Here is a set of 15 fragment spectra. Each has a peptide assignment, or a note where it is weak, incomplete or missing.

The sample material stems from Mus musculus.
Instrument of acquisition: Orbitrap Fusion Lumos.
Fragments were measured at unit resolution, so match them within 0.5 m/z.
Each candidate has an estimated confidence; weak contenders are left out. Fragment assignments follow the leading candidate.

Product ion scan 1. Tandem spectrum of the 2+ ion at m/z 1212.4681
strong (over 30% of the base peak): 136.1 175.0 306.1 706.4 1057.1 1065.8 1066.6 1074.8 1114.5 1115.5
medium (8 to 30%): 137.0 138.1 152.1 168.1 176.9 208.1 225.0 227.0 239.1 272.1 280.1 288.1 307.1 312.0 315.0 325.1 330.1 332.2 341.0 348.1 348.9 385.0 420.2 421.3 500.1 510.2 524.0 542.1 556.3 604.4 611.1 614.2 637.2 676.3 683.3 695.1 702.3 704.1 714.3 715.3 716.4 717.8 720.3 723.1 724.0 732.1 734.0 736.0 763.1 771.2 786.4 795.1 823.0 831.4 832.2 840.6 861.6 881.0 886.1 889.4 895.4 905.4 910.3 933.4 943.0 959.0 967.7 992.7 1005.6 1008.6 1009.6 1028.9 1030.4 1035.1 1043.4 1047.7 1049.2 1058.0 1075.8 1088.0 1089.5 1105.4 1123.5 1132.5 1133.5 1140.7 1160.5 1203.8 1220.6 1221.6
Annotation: nothing assigned
Peptide call: no confident match

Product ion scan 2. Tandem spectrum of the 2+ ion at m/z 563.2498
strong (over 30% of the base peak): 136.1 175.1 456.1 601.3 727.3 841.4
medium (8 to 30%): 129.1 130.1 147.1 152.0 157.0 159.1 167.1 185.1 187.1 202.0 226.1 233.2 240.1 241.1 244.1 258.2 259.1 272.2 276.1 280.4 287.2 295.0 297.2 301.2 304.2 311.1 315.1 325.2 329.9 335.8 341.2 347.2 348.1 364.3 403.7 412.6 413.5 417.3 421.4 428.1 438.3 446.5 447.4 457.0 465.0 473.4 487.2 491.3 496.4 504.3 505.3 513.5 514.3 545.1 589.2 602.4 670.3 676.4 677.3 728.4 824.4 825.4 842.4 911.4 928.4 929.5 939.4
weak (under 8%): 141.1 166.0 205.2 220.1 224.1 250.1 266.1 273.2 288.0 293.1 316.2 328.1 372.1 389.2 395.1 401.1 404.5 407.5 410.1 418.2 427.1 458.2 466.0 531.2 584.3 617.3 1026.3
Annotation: 175.1 y_1 +R, 304.2 y_2 +E, 417.3 y_3 +L, 504.3 y_4 +S, 601.3 y_5 +P, 939.4 y_8 +NGS(ph), 1026.3 y_9 +S, 187.1 b_2 +VS, 301.2 b_3 +N, 287.2 y_2-NH3, 487.2 y_4-NH3, 584.3 y_5-NH3, 670.3 y_6-H3PO4, 727.3 y_7-H3PO4, 841.4 y_8-H3PO4, 928.4 y_9-H3PO4, 341.2 b_4-NH3, 427.1 b_5-H3PO4, 159.1 a_2, 602.4 y_5+i, 728.4 y_7-H3PO4+i, 842.4 y_8-H3PO4+i, 929.5 y_9-H3PO4+i
Peptide call: VSNGS(ph)PSLER
Match confidence: 99%
PTMs: phosphorylation on S5 | From protein: Cyclin-dependent kinase inhibitor 1B (Cdkn1b, P46414) | Organism: Mus musculus

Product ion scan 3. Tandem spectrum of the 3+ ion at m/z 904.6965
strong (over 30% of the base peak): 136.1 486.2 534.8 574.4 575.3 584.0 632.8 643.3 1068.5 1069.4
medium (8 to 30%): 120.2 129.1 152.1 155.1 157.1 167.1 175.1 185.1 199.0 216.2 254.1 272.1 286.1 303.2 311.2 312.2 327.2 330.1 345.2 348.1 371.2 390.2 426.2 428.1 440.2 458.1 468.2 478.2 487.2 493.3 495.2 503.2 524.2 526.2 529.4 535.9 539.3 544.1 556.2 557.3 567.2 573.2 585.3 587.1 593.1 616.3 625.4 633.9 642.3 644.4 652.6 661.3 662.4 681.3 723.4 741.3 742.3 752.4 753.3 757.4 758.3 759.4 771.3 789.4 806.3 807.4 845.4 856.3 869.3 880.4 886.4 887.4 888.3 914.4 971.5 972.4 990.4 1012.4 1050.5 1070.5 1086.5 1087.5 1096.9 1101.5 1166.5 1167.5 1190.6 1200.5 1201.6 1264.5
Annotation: 175.1 y_1 +R, 303.2 y_2 +Q, 390.2 y_3 +S, 574.4 y_5 +PS, 741.3 y_6 +S(ph), 856.3 y_7 +D, 806.3 y_14(2+), 216.2 b_2 +SK, 345.2 b_3 +E, 529.4 b_5 +PS, 616.3 b_6 +S, 1101.5 b_11, 1200.5 b_12 +V, 157.1 y_1-H2O, 557.3 y_5-NH3, 643.3 y_6-H3PO4, 845.4 y_8-H3PO4, 1012.4 y_9-H2O, 1086.5 y_11-H3PO4, 1166.5 y_11-H2O, 327.2 b_3-H2O, 120.2 imm. F, 575.3 y_5+i, 644.4 y_6-H3PO4+i, 742.3 y_6+i, 1087.5 y_11-H3PO4+i, 1201.6 b_12+i
Peptide call: SKEPSSPGTDDVFT(ph)PGSSDS(ph)PSSQR
Match confidence: 75%
Not ruled out: SKEPSSPGTDDVFTPGS(ph)SDS(ph)PSSQR, probability 15%
The fragments leave the site open.
From protein: Sodium/hydrogen exchanger 1 (Slc9a1, Q61165) | Organism: Mus musculus

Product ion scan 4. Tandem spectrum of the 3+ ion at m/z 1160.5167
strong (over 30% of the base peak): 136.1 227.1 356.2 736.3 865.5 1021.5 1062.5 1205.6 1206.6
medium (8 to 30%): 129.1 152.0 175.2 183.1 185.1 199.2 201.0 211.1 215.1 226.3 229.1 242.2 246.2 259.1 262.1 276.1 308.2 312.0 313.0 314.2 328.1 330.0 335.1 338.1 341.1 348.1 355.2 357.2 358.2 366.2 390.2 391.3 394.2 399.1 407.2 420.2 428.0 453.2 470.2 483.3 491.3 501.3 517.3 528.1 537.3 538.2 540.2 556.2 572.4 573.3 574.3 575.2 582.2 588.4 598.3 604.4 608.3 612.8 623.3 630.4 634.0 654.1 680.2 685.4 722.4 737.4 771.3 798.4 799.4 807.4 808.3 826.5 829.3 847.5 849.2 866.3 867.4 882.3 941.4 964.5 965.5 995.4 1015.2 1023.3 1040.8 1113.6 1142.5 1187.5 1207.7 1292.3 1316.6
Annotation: nothing assigned
Peptide call: unidentified

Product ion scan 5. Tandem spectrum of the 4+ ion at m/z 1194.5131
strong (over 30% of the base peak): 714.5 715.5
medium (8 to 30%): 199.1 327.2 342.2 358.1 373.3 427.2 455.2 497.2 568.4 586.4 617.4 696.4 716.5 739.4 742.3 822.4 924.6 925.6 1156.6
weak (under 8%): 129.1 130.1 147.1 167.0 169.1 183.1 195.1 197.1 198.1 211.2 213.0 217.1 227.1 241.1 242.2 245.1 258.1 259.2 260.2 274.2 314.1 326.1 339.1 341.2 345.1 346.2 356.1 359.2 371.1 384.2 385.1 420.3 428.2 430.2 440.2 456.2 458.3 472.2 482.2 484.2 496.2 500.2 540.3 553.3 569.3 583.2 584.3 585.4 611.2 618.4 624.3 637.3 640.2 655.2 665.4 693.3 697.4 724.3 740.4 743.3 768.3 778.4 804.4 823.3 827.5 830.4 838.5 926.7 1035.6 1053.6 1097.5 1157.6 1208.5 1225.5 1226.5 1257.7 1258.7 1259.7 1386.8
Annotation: nothing assigned
Peptide call: none found

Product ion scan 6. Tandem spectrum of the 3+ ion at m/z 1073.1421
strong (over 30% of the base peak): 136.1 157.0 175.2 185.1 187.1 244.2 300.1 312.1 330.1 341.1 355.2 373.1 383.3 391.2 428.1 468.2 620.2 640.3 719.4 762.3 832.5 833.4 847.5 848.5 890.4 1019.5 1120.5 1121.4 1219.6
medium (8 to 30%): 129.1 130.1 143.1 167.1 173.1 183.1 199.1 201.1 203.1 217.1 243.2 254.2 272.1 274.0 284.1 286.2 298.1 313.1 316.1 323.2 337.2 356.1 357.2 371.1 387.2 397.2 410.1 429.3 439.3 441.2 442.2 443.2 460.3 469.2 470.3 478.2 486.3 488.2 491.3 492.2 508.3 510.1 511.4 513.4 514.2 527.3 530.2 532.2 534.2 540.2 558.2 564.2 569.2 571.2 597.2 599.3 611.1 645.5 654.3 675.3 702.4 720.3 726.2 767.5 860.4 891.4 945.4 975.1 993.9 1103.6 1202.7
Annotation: nothing assigned
Peptide call: unassigned

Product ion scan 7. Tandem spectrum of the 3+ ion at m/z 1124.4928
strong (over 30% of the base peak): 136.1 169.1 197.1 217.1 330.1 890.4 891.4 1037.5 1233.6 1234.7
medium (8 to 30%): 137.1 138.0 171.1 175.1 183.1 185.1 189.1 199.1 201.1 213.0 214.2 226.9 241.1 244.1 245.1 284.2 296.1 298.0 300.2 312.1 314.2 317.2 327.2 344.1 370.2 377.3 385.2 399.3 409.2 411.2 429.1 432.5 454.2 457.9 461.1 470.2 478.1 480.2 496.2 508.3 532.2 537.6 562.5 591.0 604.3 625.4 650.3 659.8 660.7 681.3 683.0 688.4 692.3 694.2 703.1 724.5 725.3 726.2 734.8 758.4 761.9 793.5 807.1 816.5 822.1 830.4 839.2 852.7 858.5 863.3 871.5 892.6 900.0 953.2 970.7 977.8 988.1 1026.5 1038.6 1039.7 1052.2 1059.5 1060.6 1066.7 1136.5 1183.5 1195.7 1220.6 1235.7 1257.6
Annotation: 175.1 y_1 +R, 692.3 y_6, 793.5 y_7 +T, 890.4 y_8 +P, 1037.5 y_9 +F, 1136.5 y_10 +V, 1233.6 y_11 +P, 1257.6 y_21(2+), 217.1 b_2 +SE, 330.1 b_3 +L, 1183.5 b_11, 461.1 y_4-NH3, 199.1 b_2-H2O, 312.1 b_3-H2O, 411.2 b_4-H2O, 830.4 a_8, 1026.5 a_10, 189.1 a_2 or y_3(2+), 891.4 y_8+i, 1038.6 y_9+i, 1234.7 y_11+i
Peptide call: SELVSEGRPVET(ph)DS(ph)ESEFPVFPTTLTSDR
Match confidence: 35%
Not ruled out: SELVSEGRPVETDS(ph)ES(ph)EFPVFPTTLTSDR, probability 30%; SELVSEGRPVET(ph)DSES(ph)EFPVFPTTLTSDR, probability 25%
The fragments leave the site open.
From protein: Rho GTPase-activating protein 21 (Arhgap21, Q6DFV3) | Organism: Mus musculus

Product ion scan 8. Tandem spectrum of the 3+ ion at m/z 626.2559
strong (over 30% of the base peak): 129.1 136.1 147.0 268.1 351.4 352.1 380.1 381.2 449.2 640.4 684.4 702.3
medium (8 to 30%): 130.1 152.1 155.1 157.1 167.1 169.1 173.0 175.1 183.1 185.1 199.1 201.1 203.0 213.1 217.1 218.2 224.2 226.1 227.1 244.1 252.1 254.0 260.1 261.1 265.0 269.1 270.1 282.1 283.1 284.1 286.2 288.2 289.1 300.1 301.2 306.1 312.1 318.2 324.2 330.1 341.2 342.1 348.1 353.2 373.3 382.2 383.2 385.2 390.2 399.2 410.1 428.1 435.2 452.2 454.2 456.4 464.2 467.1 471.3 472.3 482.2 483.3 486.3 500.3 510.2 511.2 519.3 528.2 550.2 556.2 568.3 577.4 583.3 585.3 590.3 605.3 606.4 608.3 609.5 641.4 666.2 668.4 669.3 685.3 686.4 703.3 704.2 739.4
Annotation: nothing assigned
Peptide call: none found

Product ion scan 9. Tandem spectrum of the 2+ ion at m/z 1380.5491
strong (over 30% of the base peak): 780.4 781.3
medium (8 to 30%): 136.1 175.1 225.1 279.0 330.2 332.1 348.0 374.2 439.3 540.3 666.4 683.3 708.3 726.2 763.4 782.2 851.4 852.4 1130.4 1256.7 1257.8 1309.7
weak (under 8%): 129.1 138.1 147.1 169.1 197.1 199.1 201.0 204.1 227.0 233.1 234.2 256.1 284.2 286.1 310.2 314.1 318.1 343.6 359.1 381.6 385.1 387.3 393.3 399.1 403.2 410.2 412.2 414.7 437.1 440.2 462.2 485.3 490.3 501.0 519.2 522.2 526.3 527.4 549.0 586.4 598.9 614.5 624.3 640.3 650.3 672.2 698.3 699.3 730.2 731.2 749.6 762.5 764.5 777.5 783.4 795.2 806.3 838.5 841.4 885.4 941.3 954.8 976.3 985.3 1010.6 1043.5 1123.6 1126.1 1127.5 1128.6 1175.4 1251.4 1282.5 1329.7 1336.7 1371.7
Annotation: 175.1 y_1 +R, 374.2 y_3 +AQ, 586.4 y_5 +PD, 683.3 y_6 +P, 780.4 y_7 +P, 851.4 y_8 +A, 1127.5 y_10 +YL, 1256.7 y_11 +E, 403.2 b_3 +WES, 540.3 b_4 +H, 726.2 b_6 +GE, 763.4 y_7-NH3, 1130.4 y_20-H3PO4(2+), 385.1 b_3-H2O, 522.2 b_4-H2O, 708.3 b_6-H2O, 795.2 b_7-H3PO4, 698.3 a_6, 136.1 imm. Y, 781.3 y_7+i, 852.4 y_8+i, 1128.6 y_10+i, 1257.8 y_11+i
Peptide call: WESHGES(ph)SS(ph)ELDEYLAPPPDAQR
Match confidence: 40%
Not ruled out: WESHGES(ph)S(ph)SELDEYLAPPPDAQR, probability 40%; WESHGESS(ph)S(ph)ELDEYLAPPPDAQR, probability 10%
The fragments leave the site open.
From protein: NAC-alpha domain-containing protein 1 (Nacad, Q5SWP3) | Organism: Mus musculus

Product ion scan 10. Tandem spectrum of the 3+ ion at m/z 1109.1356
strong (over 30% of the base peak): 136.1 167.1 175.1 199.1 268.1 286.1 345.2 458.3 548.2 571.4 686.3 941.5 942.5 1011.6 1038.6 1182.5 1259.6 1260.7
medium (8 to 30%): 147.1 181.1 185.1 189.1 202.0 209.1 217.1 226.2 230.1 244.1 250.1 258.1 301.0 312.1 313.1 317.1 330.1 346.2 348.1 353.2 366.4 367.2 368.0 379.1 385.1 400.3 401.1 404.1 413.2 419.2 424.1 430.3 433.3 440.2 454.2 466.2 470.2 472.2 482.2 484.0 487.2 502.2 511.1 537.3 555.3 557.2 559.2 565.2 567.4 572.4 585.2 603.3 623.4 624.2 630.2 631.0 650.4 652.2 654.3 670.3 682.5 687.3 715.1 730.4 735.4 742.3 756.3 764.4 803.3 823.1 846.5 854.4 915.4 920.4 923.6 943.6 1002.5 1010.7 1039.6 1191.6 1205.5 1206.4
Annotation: nothing assigned
Peptide call: unassigned

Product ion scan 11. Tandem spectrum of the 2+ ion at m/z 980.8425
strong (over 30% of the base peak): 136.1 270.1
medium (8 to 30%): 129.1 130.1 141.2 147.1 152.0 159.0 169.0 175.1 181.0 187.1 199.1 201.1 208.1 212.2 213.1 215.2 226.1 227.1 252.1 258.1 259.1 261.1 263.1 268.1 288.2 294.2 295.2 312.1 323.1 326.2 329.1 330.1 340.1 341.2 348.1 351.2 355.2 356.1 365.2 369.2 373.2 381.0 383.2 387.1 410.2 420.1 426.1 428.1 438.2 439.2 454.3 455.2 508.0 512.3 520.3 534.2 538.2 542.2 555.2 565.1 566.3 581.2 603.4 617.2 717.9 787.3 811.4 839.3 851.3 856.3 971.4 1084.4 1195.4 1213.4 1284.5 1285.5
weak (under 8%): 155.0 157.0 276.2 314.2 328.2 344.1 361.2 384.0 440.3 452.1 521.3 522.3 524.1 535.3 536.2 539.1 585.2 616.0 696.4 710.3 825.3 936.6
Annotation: 147.1 y_1 +K, 276.2 y_2 +E, 534.2 y_4 +EE, 169.0 b_2 +AP, 270.1 b_3 +T, 383.2 b_4 +L, 454.3 b_5 +A, 696.4 b_7 +EL, 811.4 b_8 +D, 129.1 y_1-H2O, 258.1 y_2-H2O, 259.1 y_2-NH3, 387.1 y_3-H2O, 603.4 y_5-H3PO4, 252.1 b_3-H2O, 365.2 b_4-H2O, 141.2 a_2, 355.2 a_4, 555.2 a_6
Peptide call: APTLAELDS(ph)S(ph)DS(ph)EEEK
Match confidence: 99%
PTMs: phosphorylation on S9, phosphorylation on S10 and phosphorylation on S12 | From protein: Protein spire homolog 1 (Spire1, Q52KF3) | Organism: Mus musculus

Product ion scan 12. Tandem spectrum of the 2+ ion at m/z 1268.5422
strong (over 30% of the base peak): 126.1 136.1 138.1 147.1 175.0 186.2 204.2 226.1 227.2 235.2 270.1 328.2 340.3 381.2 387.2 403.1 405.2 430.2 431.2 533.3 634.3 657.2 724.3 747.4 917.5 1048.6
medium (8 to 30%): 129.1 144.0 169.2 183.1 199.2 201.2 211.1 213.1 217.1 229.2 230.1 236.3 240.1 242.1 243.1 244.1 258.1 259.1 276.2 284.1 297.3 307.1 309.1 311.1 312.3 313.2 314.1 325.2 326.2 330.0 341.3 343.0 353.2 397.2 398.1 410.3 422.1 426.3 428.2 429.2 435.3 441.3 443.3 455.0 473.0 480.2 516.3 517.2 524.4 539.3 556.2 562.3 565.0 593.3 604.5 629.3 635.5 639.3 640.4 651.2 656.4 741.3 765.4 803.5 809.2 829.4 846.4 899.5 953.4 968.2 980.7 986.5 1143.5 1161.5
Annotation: 147.1 y_1 +K, 276.2 y_2 +E, 405.2 y_3 +E, 533.3 y_5 +GA, 634.3 y_6 +T, 747.4 y_7 +L, 846.4 y_8 +V, 917.5 y_9 +A, 1048.6 y_10 +M, 129.1 y_1-H2O, 258.1 y_2-H2O, 899.5 y_9-H2O, 235.2 a_2, 635.5 y_6+i
Peptide call: YVEDTDGSS(ph)PEDLMAVLTGAEEK
Match confidence: 65%
Not ruled out: YVEDTDGS(ph)SPEDLMAVLTGAEEK, probability 20%; YVEDT(ph)DGSSPEDLMAVLTGAEEK, probability 10%
The fragments leave the site open.
From protein: Reticulon-3 (Rtn3, Q9ES97) | Organism: Mus musculus

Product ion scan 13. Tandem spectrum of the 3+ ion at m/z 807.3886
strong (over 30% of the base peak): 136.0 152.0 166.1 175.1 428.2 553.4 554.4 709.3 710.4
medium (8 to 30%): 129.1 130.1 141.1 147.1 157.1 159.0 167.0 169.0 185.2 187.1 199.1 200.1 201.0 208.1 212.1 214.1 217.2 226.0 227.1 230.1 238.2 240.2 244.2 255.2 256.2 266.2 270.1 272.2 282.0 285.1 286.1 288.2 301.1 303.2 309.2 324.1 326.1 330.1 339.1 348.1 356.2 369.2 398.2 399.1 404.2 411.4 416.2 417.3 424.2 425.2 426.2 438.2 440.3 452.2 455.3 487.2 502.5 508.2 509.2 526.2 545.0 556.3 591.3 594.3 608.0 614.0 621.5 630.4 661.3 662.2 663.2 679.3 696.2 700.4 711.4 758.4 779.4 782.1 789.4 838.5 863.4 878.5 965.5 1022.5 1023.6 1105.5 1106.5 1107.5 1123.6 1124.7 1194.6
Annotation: 175.1 y_1 +R, 288.2 y_2 +L, 425.2 y_3 +H, 710.4 y_6 +PST, 554.4 y_16(3+), 187.1 b_2 +AD, 416.2 b_4 +TQ, 487.2 b_5 +A, 157.1 y_1-H2O, 779.4 y_7-H3PO4, 878.5 y_8-H3PO4, 965.5 y_9-H3PO4, 1022.5 y_10-H3PO4, 1194.6 y_12-H3PO4, 398.2 b_4-H2O, 1123.6 y_11-H3PO4 or b_23(2+), 711.4 y_6+i, 1023.6 y_10-H3PO4+i
Peptide call: ADTQAVSSPASLATGSVS(ph)PSTHLR
Match confidence: 95%
PTMs: phosphorylation on S18 | From protein: Ribosomal protein S6 kinase delta-1 (Rps6kc1, Q8BLK9) | Organism: Mus musculus

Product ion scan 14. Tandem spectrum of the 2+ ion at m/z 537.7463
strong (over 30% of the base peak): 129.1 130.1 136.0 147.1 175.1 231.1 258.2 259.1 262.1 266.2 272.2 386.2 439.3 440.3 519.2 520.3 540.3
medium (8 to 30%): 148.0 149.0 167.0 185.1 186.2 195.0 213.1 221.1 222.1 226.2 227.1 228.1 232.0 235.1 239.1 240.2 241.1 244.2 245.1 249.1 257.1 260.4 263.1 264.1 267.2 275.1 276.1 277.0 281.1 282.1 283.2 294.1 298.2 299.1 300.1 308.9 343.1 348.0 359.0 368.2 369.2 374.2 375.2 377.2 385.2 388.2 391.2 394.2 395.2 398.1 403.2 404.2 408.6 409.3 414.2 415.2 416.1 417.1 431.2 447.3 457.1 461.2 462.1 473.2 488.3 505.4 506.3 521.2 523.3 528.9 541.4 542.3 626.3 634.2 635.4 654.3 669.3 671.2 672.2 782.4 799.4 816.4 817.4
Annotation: 147.1 y_1 +K, 275.1 y_2 +Q, 403.2 y_3 +Q, 540.3 y_4 +H, 669.3 y_5 +E, 816.4 y_6 +F, 129.1 y_1-H2O, 241.1 b_2-H2O, 388.2 b_3-H2O, 654.3 b_5-H2O, 782.4 b_6-H2O, 231.1 a_2, 528.9 parent-H2O(2+), 541.4 y_4+i
Peptide call: EEFEHQQK
Match confidence: 90%
Not ruled out: EKQAY(ph)VEK, probability 5%
The evidence is split between these peptides.
PTMs: none

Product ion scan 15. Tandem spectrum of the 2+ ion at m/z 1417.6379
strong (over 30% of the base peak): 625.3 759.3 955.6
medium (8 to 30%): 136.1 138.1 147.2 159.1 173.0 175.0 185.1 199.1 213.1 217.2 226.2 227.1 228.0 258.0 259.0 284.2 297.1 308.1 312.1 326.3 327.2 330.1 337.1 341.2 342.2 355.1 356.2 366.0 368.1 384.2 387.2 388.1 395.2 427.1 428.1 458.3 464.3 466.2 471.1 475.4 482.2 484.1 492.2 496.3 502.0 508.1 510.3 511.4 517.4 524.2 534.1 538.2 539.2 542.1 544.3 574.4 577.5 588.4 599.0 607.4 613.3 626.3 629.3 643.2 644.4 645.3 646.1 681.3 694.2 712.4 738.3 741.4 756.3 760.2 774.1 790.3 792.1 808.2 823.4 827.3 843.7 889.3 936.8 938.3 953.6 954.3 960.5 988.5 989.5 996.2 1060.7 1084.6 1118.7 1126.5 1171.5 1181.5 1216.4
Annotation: 147.2 y_1 +K, 534.1 y_4 +EEE, 759.3 y_6 +PQ, 955.6 y_8 +PV, 1084.6 y_9 +E, 1181.5 y_10 +P, 213.1 b_2 +DP, 471.1 b_4 +EE, 542.1 b_5 +A, 643.2 b_6 +T, 756.3 b_7 +L, 258.0 y_2-H2O, 387.2 y_3-H2O, 645.3 y_5-NH3, 938.3 y_8-NH3, 524.2 b_5-H2O, 625.3 b_6-H2O, 738.3 b_7-H2O, 185.1 a_2, 626.3 b_6-H2O+i, 760.2 y_6+i
Peptide call: DPEEATLSFPAQSLS(ph)PEPVPQEEEK
Match confidence: 60%
Not ruled out: DPEEATLSFPAQS(ph)LSPEPVPQEEEK, probability 35%
The fragments leave the site open.
From protein: Amyloid beta precursor protein binding family B member 1 (Apbb1, Q9QXJ1) | Organism: Mus musculus